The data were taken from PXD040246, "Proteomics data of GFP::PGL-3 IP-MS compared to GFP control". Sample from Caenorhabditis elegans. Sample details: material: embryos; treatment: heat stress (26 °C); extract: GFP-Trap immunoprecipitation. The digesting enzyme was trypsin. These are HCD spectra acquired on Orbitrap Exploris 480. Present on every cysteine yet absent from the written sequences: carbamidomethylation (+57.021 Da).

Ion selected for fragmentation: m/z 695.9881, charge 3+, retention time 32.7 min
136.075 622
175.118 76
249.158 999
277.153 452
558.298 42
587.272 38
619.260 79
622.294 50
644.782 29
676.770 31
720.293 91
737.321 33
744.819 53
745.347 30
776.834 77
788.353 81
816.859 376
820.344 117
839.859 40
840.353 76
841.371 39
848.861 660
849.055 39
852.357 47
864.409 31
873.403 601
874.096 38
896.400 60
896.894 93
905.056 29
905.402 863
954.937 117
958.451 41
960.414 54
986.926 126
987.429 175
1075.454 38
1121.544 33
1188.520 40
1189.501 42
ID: LYLGSLSDRNDDDNM(+15.99)SVR, 99%
Elemental formula: C84H136N26O34S
Theoretical neutral mass: 2084.9433 Da
Mass error: -0.4 ppm
Share of listed intensity explained: 91%
Bonds covered: 12 of 17
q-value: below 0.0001
Taxon: Caenorhabditis elegans
Neutral mass: 2084.942 Da
Stretches of unproven order: R9-D11, N14-V17
Assignments:
136.075,imm Y
175.118,y1
249.158,a2
277.153,b2
558.298,y5-CH4SO
619.260,y10^2
622.294,y5
676.770,y11^2
720.293,y12^2
737.321,y6
776.834,y13^2
788.353,y7-CH4SO
816.859,y15-CH4SO^2
820.344,y14^2
839.859,y15-H2O^2
840.353,y15-NH3^2
848.861,y15^2
852.357,y7
873.403,y16-CH4SO^2
896.400,y16-H2O^2
896.894,y16-NH3^2
905.402,y16^2
954.937,y17-CH4SO^2
986.926,y17^2
987.429,y17^2 M+1